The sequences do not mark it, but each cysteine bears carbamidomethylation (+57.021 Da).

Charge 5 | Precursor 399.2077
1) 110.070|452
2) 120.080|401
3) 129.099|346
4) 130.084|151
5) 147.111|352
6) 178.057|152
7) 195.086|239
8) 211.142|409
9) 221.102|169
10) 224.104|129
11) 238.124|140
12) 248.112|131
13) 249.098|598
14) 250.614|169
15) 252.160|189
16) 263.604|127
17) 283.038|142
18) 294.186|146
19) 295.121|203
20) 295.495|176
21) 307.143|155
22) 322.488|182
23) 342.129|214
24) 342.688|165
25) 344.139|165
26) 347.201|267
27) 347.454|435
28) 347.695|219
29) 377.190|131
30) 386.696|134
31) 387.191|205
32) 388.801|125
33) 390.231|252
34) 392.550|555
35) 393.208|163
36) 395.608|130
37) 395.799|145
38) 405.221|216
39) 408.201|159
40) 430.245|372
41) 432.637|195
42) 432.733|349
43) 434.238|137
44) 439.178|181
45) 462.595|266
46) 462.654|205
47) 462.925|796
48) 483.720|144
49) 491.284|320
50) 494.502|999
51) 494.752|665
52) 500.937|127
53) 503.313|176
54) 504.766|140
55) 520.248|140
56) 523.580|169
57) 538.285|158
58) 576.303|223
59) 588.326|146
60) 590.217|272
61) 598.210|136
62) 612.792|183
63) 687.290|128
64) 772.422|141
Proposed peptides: {"QHPEDPIGHPIMHLSGVK": "99%"}
PTMs: none | Calculated monoisotopic mass: 1991.0047 Da | Precursor mass error: -1.3 ppm | Share of listed intensity explained: 37% | Cleavages seen: 9 of 17 | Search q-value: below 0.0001 | Protein: Aldehyde oxidase (AOX1, Q06278) | Location: 574-591
Peak identities:
110.070: immonium H
130.084: y1-NH3
147.111: y1
248.112: b2-H2O
249.098: b2-NH3
252.160: y5 2+
295.121: b5-H2O 2+
342.129: int(PED)
344.139: b6-NH3 2+
390.231: y4
392.550: y11 3+
395.608: p-H2O 5+
395.799: p-NH3 5+
405.221: int(PIGH)
430.245: y12 3+
434.238: y8-NH3 2+
462.595: y13 3+
491.284: y9 2+
500.937: y14 3+
503.313: y5
576.303: y16 3+
588.326: y11 2+
590.217: b5-NH3

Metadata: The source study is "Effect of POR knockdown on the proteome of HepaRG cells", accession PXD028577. Sample source (organism): Homo sapiens. Sample details: strain: HepaRG; material: differentiated HepaRG cells. Digestion: trypsin. The experiment used 6550 iFunnel Q-TOF LC/MS as its mass spectrometer.